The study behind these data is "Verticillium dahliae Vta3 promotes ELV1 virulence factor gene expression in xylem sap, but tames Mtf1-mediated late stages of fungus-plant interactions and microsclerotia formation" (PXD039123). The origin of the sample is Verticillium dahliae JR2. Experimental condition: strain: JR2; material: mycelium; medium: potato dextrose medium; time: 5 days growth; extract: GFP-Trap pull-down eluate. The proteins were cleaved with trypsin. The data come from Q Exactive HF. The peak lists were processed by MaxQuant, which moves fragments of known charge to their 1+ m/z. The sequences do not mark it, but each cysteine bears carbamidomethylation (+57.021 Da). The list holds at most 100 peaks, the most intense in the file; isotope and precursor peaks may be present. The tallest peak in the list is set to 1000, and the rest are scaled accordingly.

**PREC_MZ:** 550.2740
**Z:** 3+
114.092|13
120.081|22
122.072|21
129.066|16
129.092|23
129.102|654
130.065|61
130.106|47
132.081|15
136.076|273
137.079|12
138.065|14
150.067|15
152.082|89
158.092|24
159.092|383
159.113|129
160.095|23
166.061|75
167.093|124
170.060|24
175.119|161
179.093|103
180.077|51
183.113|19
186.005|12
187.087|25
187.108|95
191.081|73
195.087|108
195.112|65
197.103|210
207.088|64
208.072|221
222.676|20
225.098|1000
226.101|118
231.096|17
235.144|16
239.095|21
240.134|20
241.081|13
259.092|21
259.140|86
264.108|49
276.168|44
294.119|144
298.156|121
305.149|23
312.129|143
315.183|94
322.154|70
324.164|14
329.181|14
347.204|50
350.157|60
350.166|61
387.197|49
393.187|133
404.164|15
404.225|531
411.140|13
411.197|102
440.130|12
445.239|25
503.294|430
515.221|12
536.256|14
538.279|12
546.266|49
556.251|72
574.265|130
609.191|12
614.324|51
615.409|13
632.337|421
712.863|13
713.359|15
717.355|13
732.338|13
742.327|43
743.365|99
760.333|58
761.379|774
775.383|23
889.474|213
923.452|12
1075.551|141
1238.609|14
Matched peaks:
129.066 → int. GA
136.076 → imm Y
137.079 → imm Y M+1
158.092 → y1-NH3
159.092 → imm W
159.113 → int. SV-CO
160.095 → imm W M+1
175.119 → y1
187.108 → int. SV
197.103 → a2
207.088 → b2-H2O
225.098 → b2
226.101 → b2 M+1
231.096 → int. EE-CO
241.081 → int. EE-H2O
259.092 → int. EE
259.140 → y2-NH3
276.168 → y2
294.119 → b3-H2O
312.129 → b3
315.183 → int. WK
329.181 → int. VGAT
347.204 → y3
387.197 → y4-NH3
393.187 → b4-H2O
404.225 → y4
411.197 → b4
445.239 → y8^2
503.294 → y5
538.279 → y9^2
546.266 → a5
556.251 → b5-H2O
574.265 → b5
614.324 → y6-H2O
632.337 → y6
712.863 → y12^2
713.359 → y12^2 M+1
742.327 → b6-H2O
743.365 → y7-H2O
760.333 → b6
761.379 → y7
889.474 → y8
1075.551 → y9
1238.609 → y10
Top candidate: SHSVYWKEEVGATR
Certainty: confident, 99%
Molecular formula: C73H109N21O23
Matched intensity: 72%